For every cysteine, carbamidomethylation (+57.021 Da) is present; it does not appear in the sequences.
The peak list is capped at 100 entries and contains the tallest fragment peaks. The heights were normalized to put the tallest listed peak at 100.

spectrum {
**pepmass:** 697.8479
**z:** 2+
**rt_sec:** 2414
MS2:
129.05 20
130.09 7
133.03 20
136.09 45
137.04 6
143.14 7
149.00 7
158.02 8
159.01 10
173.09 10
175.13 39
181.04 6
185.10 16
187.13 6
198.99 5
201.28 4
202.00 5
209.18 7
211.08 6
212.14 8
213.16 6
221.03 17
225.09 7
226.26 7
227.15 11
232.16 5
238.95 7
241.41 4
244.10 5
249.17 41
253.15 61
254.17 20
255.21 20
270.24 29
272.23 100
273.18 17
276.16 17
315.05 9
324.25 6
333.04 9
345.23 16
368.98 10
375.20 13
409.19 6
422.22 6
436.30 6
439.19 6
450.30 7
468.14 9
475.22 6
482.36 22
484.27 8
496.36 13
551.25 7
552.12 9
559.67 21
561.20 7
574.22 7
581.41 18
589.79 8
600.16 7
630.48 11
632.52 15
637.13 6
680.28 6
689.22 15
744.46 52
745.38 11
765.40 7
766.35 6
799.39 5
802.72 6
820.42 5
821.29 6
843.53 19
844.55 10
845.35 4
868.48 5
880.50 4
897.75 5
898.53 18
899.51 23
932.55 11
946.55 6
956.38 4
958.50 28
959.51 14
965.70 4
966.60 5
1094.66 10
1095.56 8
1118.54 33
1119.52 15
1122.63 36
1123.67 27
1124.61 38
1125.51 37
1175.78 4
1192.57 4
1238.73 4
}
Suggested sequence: LYCDVYVHAVR - almost certain
Mods: only the fixed ones
Chemical formula: C63H95N17O17S
Theoretical neutral mass: 1393.6813 Da
Bonds covered: 8 of 10
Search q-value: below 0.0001
From protein: UPF0336 protein MSMEG_1340 (MSMEG_1340, A0QS40)
Organism: Mycolicibacterium smegmatis
Measured neutral mass: 1393.681 Da
Labelled peaks:
immonium Y 136.09
y1+ 175.13
a2+ 249.17
y3+ 345.23
a3+ 409.19
y4+ 482.36
b4+ 552.12
y5+ 581.41
y10-H2O++ 632.52
y6+ 744.46
y6+ isotope 745.38
y7+ 843.53
y7+ isotope 844.55
y8+ 958.50
y8+ isotope 959.51
y9+ 1118.54
y9+ isotope 1119.52
a10+ 1192.57

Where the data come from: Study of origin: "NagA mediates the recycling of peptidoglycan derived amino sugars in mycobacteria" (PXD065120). The analysed material came from Mycolicibacterium smegmatis. Sample details: material: whole cells; medium: Middlebrook 7H9; time: mid-exponential phase (OD600 0.8); genotype: nagA deletion mutant. The protease used was trypsin. The measurements were made on Orbitrap Fusion. MS2 resolution: low (0.5 m/z tolerance).